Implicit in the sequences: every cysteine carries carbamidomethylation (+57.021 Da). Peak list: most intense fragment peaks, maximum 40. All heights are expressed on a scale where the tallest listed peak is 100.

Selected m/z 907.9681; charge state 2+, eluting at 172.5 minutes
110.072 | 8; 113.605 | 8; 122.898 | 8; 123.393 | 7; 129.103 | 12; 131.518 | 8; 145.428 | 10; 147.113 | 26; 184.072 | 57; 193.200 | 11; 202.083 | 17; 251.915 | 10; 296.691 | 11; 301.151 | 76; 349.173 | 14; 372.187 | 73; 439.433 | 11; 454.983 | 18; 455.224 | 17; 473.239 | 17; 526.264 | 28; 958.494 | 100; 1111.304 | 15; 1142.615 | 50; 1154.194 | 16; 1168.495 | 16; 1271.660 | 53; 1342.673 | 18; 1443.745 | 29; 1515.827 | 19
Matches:
  (+43.01)-SAVATAEALGLDRPASDK | very strong
PTMs: carbamylation on the N-terminus
Monoisotopic mass: 1813.9170 Da
Intensity explained: 75%
Backbone bonds with an ion: 9 of 17
Organism: Homo sapiens
Residues whose order the peaks leave open: S1-A2, A8-L9, G10-A15, S16-D17
Peak annotations: 129.103 y1-H2O; 147.113 y1; 184.072 b2-H2O; 202.083 b2; 301.151 b3; 349.173 y3; 372.187 b4; 455.224 b5-H2O; 473.239 b5; 526.264 b6-H2O; 958.494 y9; 1142.615 y11; 1271.660 y12; 1443.745 y14

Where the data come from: The sample was obtained from Homo sapiens. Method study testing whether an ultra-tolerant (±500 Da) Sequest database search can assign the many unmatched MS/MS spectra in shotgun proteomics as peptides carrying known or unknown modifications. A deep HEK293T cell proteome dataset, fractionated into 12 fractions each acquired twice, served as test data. Experimental condition: strain: HEK293T; material: cells; method: Q Exactive, data-dependent MS/MS. Proteins were digested with trypsin. Fragmentation used: HCD.